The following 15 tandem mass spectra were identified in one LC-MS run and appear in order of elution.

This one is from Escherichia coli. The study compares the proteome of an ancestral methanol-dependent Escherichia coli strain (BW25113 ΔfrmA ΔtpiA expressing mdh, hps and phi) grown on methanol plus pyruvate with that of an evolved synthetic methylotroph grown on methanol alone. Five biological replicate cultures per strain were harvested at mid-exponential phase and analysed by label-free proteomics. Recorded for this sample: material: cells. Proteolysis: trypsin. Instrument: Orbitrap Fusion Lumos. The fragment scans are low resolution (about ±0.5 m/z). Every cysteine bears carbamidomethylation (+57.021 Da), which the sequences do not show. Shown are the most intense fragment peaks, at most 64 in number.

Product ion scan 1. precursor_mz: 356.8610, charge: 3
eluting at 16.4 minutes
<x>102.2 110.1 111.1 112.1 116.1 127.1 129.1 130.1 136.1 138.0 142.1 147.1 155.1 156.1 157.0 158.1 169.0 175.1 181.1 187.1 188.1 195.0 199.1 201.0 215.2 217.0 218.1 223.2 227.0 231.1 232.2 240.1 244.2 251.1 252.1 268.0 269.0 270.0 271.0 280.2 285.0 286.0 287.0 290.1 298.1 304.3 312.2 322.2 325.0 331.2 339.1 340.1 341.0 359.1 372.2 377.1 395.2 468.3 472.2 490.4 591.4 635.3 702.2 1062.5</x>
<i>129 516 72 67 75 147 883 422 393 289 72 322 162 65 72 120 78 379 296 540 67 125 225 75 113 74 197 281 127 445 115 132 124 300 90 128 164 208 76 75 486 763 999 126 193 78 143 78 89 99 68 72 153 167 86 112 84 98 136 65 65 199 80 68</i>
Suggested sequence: EDVEKHLAK (fairly high, 90%)
Annotation:
102.2,a1+
110.1,imm H
129.1,y1-H2O+
147.1,y1+
157.0,y4+++
201.0,y2-NH3+
217.0,a2+
218.1,y2+
227.0,b2-H2O+
331.2,y3+
468.3,y4+

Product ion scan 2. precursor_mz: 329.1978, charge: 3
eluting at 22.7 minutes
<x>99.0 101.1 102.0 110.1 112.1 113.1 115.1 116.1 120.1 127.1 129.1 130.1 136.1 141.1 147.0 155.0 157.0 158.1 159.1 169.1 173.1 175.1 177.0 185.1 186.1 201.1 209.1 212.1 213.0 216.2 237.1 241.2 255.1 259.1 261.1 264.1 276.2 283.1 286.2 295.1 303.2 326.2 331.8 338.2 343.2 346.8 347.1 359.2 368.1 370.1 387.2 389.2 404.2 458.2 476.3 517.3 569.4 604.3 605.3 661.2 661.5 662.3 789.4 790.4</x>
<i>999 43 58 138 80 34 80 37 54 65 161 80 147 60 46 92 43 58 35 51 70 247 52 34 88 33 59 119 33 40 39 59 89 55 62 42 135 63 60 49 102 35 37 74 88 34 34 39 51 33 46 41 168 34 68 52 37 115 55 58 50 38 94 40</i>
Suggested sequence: VPGGASLTRK (fairly high, 90%)
Annotation:
99.0,b2++
129.1,y1-H2O+
147.0,y1+
169.1,a2+
303.2,y2+
338.2,y6++
404.2,y3+
517.3,y4+
604.3,y5+
605.3,y5+ 13C
789.4,y8+
790.4,y8+ 13C

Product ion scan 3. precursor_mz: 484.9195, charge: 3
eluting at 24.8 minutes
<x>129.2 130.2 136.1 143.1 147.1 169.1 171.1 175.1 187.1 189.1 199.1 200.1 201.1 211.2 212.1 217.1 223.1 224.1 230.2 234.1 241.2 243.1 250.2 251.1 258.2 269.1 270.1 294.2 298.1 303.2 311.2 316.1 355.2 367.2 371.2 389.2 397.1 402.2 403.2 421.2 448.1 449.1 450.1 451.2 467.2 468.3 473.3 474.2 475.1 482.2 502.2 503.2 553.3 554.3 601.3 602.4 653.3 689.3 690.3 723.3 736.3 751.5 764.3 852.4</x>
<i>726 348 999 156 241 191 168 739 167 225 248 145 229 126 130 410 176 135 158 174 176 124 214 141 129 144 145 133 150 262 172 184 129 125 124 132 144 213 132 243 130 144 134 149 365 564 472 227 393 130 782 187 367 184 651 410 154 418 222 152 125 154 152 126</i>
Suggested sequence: ERSEVYSEAVKR (high, 99%)
Annotation:
136.1,imm Y
175.1,y1+
187.1,b3++
258.2,a2+
269.1,b2-NH3+
303.2,y2+
402.2,y3+
473.3,y4+
502.2,b4+
503.2,b4+ 13C
601.3,b5+
602.4,y5+
689.3,y6+
690.3,y6+ 13C
764.3,b6+
852.4,y7+

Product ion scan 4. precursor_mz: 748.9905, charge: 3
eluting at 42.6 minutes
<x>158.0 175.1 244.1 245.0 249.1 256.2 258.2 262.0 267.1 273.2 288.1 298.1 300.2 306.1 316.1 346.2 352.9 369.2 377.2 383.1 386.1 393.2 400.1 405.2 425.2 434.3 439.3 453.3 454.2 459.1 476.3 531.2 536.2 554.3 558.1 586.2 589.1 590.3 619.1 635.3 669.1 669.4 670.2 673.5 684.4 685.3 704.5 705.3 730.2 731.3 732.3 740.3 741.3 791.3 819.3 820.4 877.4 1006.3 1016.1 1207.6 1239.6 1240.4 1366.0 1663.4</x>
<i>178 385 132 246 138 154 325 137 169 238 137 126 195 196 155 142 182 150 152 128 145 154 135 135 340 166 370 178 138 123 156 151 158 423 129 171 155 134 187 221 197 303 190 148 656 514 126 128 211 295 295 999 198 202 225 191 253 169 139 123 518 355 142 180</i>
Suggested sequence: YRNQGLSMSSDEHADEYSR (high, 99%)
Annotation:
158.0,y1-NH3+
175.1,y1+
244.1,y2-H2O+
245.0,y2-NH3+
262.0,y2+
425.2,y3+
434.3,b3+
439.3,y7++
536.2,y4-H2O+
554.3,y4+
619.1,b5+
669.4,y5+
740.3,y6+
741.3,y6+ 13C
791.3,a7+
819.3,b7+
877.4,y7+
1006.3,y8+
1239.6,b11+
1240.4,b11+ 13C

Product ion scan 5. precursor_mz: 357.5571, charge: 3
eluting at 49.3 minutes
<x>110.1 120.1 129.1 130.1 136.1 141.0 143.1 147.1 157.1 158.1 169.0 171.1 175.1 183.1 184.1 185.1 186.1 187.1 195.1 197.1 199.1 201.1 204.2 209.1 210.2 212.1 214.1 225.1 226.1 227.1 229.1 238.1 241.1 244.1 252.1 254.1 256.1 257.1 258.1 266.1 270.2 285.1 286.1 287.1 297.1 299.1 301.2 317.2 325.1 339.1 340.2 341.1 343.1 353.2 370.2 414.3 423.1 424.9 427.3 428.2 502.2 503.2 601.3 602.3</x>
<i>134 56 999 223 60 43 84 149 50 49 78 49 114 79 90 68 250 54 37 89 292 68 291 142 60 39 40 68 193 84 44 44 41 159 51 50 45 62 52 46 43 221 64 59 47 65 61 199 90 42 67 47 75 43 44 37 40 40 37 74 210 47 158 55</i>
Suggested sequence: LIDKVGQLGK (high, 99%)
Annotation:
129.1,y1-H2O+
147.1,y1+
186.1,y2-H2O+
199.1,a2+
204.2,y2+
209.1,b2-H2O+
244.1,y7+++
285.1,b5++
301.2,y6++
317.2,y3+
427.3,y4-H2O+
502.2,y5+
503.2,y5+ 13C
601.3,y6+
602.3,y6+ 13C

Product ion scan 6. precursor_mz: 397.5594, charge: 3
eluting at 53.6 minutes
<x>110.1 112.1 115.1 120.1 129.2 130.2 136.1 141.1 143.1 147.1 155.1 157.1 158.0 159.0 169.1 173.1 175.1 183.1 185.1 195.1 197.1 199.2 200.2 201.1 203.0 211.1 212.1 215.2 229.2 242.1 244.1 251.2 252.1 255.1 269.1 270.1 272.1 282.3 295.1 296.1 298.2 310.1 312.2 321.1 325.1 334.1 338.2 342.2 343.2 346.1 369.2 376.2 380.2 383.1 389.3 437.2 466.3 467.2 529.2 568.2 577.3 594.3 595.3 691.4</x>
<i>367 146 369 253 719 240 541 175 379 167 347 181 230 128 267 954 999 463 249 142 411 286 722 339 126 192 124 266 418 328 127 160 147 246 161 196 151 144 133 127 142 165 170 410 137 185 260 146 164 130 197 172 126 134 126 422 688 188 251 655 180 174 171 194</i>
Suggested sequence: AAVELIQPGHR (high, 99%)
Annotation:
110.1,imm H
115.1,a2+
143.1,b2+
175.1,y1+
242.1,b3+
312.2,y2+
369.2,y3+
466.3,y4+
467.2,y4+ 13C
594.3,y5+

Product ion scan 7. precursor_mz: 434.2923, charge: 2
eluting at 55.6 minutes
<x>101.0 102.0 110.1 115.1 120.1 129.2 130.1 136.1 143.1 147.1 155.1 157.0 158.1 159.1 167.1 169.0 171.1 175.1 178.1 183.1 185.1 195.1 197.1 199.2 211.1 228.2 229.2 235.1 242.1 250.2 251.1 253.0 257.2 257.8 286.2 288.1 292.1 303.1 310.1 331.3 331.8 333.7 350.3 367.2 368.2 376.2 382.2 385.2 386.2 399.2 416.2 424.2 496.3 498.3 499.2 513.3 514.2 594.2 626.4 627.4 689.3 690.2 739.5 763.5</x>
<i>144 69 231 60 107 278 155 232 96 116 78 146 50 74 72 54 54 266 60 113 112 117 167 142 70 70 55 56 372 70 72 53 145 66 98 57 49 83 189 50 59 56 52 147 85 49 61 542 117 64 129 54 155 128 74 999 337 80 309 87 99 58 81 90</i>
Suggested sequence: GALLPLRK (high, 99%)
Annotation:
101.0,a2+
129.2,b2+ or y1-H2O+
147.1,y1+
242.1,b3+
257.2,y4++
286.2,y2-NH3+
303.1,y2+
399.2,y3-NH3+
416.2,y3+
424.2,a5+
496.3,y4-NH3+
513.3,y4+
514.2,y4+ 13C
626.4,y5+
627.4,y5+ 13C
739.5,y6+

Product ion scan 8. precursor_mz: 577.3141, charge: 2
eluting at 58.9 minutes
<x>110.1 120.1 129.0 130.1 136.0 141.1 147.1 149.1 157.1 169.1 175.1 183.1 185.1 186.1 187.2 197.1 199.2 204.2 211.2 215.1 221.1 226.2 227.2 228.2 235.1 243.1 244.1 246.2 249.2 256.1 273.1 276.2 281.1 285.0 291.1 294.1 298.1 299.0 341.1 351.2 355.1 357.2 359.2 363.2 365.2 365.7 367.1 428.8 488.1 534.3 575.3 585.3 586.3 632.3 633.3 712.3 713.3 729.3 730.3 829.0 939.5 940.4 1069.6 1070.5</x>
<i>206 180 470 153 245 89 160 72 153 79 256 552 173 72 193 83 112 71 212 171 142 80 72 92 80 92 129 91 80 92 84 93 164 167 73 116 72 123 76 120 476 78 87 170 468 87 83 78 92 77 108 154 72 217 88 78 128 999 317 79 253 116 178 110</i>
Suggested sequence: LTPLPGPDSTR (high, 99%)
Annotation:
157.1,y1-H2O+
175.1,y1+
187.2,a2+
197.1,b2-H2O+
215.1,b2+
276.2,y2+
294.1,b3-H2O+
363.2,y3+
365.2,y7++
575.3,y5+
632.3,y6+
633.3,y6+ 13C
712.3,y7-NH3+
729.3,y7+
730.3,y7+ 13C
939.5,y9+
940.4,y9+ 13C

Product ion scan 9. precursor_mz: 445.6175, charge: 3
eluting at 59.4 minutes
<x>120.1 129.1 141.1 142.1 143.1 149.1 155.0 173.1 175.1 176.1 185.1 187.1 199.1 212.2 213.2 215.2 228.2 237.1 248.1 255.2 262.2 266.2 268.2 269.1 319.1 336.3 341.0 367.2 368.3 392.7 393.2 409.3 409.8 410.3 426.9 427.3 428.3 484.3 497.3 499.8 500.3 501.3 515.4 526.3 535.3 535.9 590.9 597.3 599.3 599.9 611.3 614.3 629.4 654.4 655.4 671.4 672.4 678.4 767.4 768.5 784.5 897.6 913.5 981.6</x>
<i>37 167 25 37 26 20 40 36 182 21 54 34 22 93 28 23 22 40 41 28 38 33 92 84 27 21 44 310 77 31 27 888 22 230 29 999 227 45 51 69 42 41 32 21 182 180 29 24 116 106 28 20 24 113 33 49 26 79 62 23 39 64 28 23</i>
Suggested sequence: HKATLLGLGLRR (high, 99%)
Annotation:
175.1,y1+
266.2,b2+
336.3,y6++
427.3,y3-NH3+
428.3,y3-NH3+ 13C
535.3,y10++
599.3,y11++
614.3,y5+
654.4,y6-NH3+
655.4,y6-NH3+ 13C
671.4,y6+
672.4,y6+ 13C
784.5,y7+
897.6,y8+

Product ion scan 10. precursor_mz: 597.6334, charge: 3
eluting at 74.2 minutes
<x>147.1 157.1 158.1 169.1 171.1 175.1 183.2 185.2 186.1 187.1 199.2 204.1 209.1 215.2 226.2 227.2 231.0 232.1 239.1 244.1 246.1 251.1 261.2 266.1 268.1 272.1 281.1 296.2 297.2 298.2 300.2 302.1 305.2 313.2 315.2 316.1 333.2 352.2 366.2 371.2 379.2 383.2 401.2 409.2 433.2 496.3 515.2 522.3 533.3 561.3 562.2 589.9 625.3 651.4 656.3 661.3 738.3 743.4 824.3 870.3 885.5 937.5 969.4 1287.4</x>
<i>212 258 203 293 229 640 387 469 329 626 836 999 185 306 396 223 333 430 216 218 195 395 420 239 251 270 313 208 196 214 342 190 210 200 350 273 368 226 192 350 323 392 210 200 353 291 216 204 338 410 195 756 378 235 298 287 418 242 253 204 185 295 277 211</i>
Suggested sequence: CATLGITHLYQGQSNK (high, 99%)
Annotation:
147.1,y1+
204.1,a2+
232.1,b2+
244.1,y2-NH3+
261.2,y2+
305.2,a3+
315.2,b3-H2O+
333.2,b3+
533.3,y5+
661.3,y6+
824.3,y7+
937.5,y8+

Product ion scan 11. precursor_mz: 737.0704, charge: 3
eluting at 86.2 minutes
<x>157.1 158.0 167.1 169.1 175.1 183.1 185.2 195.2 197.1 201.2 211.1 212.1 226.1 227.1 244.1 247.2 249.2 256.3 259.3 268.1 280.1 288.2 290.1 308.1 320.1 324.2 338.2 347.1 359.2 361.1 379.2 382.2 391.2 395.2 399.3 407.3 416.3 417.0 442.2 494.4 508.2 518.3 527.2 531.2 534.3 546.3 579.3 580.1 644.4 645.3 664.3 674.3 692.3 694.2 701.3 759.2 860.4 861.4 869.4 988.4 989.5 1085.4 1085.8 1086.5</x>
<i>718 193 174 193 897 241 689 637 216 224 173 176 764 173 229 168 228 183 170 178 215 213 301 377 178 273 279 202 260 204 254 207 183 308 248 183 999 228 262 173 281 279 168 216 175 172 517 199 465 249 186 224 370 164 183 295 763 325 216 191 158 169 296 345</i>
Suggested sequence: ALAEHGIVFGEPKTDIDKIR (high, 99%)
Annotation:
157.1,a2+ or y1-H2O+
167.1,b2-H2O+
175.1,y1+
185.2,b2+
256.3,b3+
288.2,y2+
290.1,b6++
399.3,y3-NH3+
416.3,y3+
531.2,y4+
579.3,b6+
580.1,b6+ 13C
644.4,y5+
645.3,y5+ 13C
674.3,b7-H2O+
692.3,b7+
759.2,y6+ or y13++
860.4,y7+
861.4,y7+ 13C
988.4,y8+
1085.4,y9+

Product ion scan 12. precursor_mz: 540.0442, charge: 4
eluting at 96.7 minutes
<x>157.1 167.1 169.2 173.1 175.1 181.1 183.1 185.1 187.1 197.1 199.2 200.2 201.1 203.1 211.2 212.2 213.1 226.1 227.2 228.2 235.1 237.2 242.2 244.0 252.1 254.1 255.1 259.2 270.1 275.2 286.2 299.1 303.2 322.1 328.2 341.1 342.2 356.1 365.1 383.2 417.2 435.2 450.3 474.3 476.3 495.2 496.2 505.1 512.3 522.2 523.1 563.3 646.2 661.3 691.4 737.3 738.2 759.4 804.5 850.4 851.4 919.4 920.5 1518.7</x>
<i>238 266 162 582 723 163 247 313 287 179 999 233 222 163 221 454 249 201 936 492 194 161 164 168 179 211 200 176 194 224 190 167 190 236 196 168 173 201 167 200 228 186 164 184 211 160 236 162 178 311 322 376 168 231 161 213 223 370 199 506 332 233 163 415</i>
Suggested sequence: LLTTPNPEEDKDLQLFRK (high, 99%)
Annotation:
199.2,a2+
227.2,b2+
286.2,y2-NH3+
303.2,y2+
328.2,b3+
450.3,y3+
474.3,y11+++
563.3,y4+
646.2,y10++
691.4,y5+
737.3,b7+
759.4,y12++
804.5,y6+
919.4,y7+
920.5,y7+ 13C

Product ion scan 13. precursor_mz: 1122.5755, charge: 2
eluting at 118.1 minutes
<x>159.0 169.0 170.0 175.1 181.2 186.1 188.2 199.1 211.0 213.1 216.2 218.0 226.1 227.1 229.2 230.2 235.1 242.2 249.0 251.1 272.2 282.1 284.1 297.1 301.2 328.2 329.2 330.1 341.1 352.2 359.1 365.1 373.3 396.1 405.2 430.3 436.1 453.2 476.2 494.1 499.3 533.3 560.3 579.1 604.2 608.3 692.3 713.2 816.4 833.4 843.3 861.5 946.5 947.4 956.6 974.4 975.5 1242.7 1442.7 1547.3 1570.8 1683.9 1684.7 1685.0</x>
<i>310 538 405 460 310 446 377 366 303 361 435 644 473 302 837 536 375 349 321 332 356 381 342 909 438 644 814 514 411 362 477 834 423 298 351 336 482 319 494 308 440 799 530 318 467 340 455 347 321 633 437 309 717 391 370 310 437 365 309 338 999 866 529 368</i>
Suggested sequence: RAGLYAQTLPAQLSQLPACGE (fairly high, 90%)
Annotation:
365.1,y3+
436.1,y4+
533.3,y5+
861.5,b8+ or y8+
956.6,b9-H2O+
974.4,y9+
1683.9,y16+

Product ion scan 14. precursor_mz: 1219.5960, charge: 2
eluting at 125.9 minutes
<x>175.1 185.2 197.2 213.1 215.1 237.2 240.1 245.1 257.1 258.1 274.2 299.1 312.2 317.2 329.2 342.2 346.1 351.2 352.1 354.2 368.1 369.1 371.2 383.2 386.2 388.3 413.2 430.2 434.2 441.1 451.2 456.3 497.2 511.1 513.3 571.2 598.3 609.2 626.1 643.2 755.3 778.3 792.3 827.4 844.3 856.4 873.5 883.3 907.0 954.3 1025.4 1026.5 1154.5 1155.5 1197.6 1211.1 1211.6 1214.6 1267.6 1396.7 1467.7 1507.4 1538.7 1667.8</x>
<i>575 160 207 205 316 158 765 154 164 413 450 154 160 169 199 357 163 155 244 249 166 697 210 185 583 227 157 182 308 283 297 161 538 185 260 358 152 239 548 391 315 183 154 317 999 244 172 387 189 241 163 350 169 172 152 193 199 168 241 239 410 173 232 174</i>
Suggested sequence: [Gln->pyro-Glu]-QEQQEQEAAELQAVTAIAEGRR (high, 98%)
Annotation:
175.1,y1+
213.1,a2+
351.2,b3-H2O+
352.1,b3-NH3+
369.1,b3+
371.2,y3-NH3+
388.3,y3+
497.2,b4+
598.3,a5+
609.2,b5-NH3+
626.1,b5+
643.2,y12++
856.4,y8-NH3+
873.5,y8+
883.3,b7+
907.0,y17++
954.3,b8+
1025.4,b9+
1154.5,b10+
1211.6,p-NH3++
1267.6,b11+
1396.7,y13-NH3+
1538.7,y15-NH3+

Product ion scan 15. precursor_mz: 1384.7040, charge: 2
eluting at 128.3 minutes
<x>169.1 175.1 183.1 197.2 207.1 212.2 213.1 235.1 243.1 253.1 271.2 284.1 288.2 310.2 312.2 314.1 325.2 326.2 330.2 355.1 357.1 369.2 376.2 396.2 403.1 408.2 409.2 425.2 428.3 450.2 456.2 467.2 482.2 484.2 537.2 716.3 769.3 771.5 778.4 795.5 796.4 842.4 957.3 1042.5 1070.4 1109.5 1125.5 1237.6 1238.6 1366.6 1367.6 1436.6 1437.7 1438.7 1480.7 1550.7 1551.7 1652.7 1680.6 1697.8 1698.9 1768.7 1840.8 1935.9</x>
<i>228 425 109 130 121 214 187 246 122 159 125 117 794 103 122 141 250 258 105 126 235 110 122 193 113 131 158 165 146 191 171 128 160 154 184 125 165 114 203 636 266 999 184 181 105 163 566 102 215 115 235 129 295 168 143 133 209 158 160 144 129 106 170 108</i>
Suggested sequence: GTAYPDPVQAAFIAEQAGADGITVHLR (fairly high, 90%)
Annotation:
175.1,y1+
212.2,b3-H2O+
271.2,y2-NH3+
288.2,y2+
408.2,y3-NH3+
425.2,y3+
778.4,y7-NH3+
795.5,y7+
796.4,y7+ 13C
1109.5,y11+
1237.6,y12+
1366.6,y13+
1437.7,y14+
1438.7,y14+ 13C
1550.7,y15+
1697.8,y16+
1698.9,y16+ 13C
1768.7,y17+
1840.8,b19-H2O+